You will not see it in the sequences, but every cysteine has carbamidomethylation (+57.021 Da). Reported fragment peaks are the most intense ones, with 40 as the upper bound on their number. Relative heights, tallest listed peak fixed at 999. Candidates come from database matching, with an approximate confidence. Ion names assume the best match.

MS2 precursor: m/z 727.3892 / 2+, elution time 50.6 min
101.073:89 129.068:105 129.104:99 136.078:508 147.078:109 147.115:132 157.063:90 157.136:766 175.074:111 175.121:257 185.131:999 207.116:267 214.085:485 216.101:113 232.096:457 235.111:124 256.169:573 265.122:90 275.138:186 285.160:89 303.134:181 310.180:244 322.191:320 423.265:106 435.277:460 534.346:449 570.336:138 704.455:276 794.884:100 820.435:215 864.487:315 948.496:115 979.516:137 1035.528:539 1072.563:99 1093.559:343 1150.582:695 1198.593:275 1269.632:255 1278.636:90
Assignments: y1+ +K at 147.115, y2+ +Y at 310.180, y3+ +I at 423.265, y4+ +F at 570.336, y6+ +SY at 820.435, y7+ +Q at 948.496, y8+ +S at 1035.528, y9+ +Y at 1198.593, y10+ +A at 1269.632, b2+ +AL at 185.131, b3+ +A at 256.169, y1-H2O+ at 129.104, a2+ at 157.136, internal-AY-CO at 207.116, internal-SQ at 216.101, internal-AY at 235.111, internal-SQS at 303.134, Q immonium at 101.073, Y immonium at 136.078
Shortlist: {"ALAYSQSYFIYK": "90%"}
Chemical formula: C71H100N14O19
Share of listed intensity explained: 52%
Bond coverage: 9 of 11
Protein match: DUF975 family protein (RAK27_03410, A0AAW9JYB8)
Protein's organism: Carnobacterium maltaromaticum
Neutral mass: 1452.764 Da

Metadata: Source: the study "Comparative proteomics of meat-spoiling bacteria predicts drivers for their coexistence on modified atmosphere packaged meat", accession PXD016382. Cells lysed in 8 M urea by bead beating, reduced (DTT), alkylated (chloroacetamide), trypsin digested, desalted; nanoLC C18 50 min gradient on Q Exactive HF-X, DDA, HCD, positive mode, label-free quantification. Conditions of this sample: material: bacterial cells; medium: meat simulation medium; time: exponential growth phase. The proteins underwent trypsin digestion. MS/MS on Q Exactive HF-X, fragmentation by HCD.